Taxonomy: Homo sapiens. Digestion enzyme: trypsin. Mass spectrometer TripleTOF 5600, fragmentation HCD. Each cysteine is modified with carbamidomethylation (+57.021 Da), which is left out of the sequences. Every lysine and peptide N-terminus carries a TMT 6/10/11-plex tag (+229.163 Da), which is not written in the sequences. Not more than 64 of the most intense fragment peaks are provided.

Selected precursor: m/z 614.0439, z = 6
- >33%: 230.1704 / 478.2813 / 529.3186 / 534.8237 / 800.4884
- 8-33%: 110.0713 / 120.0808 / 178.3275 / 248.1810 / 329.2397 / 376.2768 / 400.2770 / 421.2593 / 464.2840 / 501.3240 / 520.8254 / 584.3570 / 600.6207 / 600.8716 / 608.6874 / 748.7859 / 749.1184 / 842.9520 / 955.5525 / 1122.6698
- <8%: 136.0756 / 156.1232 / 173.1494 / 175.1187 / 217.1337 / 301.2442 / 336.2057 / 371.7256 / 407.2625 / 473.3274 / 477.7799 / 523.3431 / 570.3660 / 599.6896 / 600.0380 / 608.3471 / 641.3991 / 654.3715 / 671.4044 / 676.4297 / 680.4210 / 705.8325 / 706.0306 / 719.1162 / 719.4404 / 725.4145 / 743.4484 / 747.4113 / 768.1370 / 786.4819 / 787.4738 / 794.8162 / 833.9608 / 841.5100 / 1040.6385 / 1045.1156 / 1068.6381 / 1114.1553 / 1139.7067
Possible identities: {"RVGEAVNLVIPFQGKPRPELTWKK": "99%"}
Modifications: only the fixed ones
Explained intensity: 50%
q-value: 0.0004
Precursor neutral mass: 3678.220 Da
Order taken from the database: R1-E4, G14-R17, P18-K23
Interpreted peaks: {"b7++": 478.2813, "cleaved tag": 230.1704, "b8++": 534.8237, "y14+++": 800.4884, "b9++": 584.3570, "y1": 376.2768, "b7": 955.5525, "b6++": 421.2593, "imm(F)": 120.0808, "b5-NH3": 725.4145, "b5++": 371.7256, "b6": 841.5100, "b8": 1068.6381, "a8": 1040.6385, "b4": 671.4044, "y12+++": 719.1162, "b4-NH3": 654.3715, "y13+++": 768.1370, "y7++": 680.4210, "b4++": 336.2057, "y11+++": 676.4297}